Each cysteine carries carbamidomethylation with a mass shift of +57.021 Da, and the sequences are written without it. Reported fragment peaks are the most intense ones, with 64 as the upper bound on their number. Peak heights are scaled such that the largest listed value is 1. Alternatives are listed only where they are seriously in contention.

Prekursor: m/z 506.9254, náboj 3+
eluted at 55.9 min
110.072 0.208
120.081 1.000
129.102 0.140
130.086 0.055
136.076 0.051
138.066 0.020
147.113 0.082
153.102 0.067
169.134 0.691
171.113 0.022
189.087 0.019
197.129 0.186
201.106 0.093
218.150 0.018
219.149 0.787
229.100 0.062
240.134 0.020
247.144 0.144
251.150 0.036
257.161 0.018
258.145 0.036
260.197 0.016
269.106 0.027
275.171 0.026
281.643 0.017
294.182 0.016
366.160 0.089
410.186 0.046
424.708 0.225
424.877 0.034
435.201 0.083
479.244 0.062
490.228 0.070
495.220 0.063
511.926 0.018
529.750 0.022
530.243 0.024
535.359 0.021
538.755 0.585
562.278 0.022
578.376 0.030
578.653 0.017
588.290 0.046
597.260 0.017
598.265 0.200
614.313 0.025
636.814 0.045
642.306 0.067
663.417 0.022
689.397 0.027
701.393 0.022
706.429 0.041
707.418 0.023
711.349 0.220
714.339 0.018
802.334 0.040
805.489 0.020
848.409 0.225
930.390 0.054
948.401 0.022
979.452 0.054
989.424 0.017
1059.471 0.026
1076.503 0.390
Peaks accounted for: 147.113 (y1) | 275.171 (y2) | 435.201 (y3) | 598.265 (y4) | 711.349 (y5) | 848.409 (y6) | 424.708 (y6^2) | 979.452 (y7) | 490.228 (y7^2) | 1076.503 (y8) | 538.755 (y8^2) | 588.290 (y9^2) | 636.814 (y10^2) | 424.877 (y10^3) | 247.144 (b2) | 129.102 (y1-H2O) | 130.086 (y1-NH3) | 257.161 (y2-H2O) | 258.145 (y2-NH3) | 1059.471 (y8-NH3) | 530.243 (y8-NH3^2) | 219.149 (a2) | 169.134 (int. VP-CO) | 197.129 (int. VP) | 201.106 (int. PM-CO) | 229.100 (int. PM) | 251.150 (int. HL) | 269.106 (int. MH) | 294.182 (int. PVP) | 366.160 (int. PMH) | 479.244 (int. PMHL) | 562.278 (int. PVPMH) | 642.306 (int. PMHLY) | 802.334 (int. PMHLYC) | 110.072 (immonium H) | 120.081 (immonium F) | 136.076 (immonium Y)
Assignment: FVPVPMHLYCQK
Conf.: near certain
Mods: only the fixed ones; Formula: C71H107N17O16S2; Precursor error: +1.4 ppm; Explained intensity: 90%; Precursor neutral mass: 1517.754 Da; Residues whose order the peaks leave open: F1-V2

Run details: The sample was prepared from Homo sapiens. Sample conditions: strain: U2OS; treatment: untreated; time: 0 h; extract: His10-SUMO-2 conjugate purification (denaturing). The spectra were recorded with HCD fragmentation.